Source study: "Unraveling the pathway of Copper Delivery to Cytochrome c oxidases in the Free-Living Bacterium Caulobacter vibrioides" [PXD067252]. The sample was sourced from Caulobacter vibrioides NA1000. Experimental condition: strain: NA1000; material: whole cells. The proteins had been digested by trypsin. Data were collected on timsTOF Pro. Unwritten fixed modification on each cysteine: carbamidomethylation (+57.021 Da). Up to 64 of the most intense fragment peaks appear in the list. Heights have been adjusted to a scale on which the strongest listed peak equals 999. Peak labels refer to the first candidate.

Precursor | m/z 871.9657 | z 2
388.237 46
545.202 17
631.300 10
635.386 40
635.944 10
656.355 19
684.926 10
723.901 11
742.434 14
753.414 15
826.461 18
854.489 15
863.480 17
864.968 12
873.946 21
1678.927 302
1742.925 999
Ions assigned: y3 388.237; y12^2 635.386; b5 545.202; y6-NH3 656.355; y8-NH3 854.489; prec 1742.925
Best hit: M[Oxidation]NPDAITLVVVADGRR
Certainty: 60%
Competing matches: anything else (40%)
Measured neutral mass: 1741.917 Da